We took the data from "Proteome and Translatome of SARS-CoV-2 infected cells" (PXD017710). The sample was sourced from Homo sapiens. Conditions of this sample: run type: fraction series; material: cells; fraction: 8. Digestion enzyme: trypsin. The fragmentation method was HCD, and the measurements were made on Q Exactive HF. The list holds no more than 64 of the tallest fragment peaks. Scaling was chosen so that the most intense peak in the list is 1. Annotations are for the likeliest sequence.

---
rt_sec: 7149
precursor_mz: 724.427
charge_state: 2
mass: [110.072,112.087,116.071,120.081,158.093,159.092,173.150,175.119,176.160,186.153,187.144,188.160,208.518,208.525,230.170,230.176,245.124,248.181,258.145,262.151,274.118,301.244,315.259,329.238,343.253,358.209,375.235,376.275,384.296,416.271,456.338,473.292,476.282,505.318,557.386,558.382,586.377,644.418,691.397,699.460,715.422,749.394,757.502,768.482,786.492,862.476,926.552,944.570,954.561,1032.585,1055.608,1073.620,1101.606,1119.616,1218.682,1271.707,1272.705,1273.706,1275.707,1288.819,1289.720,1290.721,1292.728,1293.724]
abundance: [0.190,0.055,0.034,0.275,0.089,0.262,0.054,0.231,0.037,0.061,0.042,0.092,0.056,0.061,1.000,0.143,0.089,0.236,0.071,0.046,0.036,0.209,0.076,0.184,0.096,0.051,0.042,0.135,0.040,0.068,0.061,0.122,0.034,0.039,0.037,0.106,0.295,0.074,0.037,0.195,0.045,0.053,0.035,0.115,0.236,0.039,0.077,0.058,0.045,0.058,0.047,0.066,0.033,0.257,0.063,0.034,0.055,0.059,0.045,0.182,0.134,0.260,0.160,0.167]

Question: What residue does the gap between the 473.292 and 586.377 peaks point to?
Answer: The interval measures 113.085 and matches leucine or isoleucine (L/I), residue mass 113.084.

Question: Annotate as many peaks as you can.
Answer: 175.119 y1+ +R; 262.151 y2+ +S; 375.235 y3+ +L; 476.282 y4+ +T; 749.394 y6+ +SW; 862.476 y7+ +L; 1032.585 y9+ +GL; 1119.616 y10+ +S; 329.238 b1+ +[TMT6plex]-V; 416.271 b2+ +S; 473.292 b3+ +G; 586.377 b4+ +L; 699.460 b5+ +L; 786.492 b6+ +S; 1073.620 b8+ +WT; 158.093 y1-NH3+; 245.124 y2-NH3+; 358.209 y3-NH3+; 1101.606 y10-H2O+; 768.482 b6-H2O+; 954.561 b7-H2O+; 1055.608 b8-H2O+; 301.244 a1+; 558.382 a4+; 715.422 p-H2O++; 258.145 int(SGL); 112.087 imm(R-NH3); 159.092 imm(W); 230.170 cleaved tag

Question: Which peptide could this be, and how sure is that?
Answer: [TMT6plex]-VSGLLSWTLSR, 99%

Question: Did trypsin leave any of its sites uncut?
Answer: There are none.

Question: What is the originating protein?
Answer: Cytosolic iron-sulfur assembly component 2A (CIAO2A, Q9H5X1), residues 4 to 14.

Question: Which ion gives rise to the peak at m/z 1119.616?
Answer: The annotation at m/z 1119.616 is y10+, which stands for the last 10 residues (SGLLSWTLSR), charge 1+.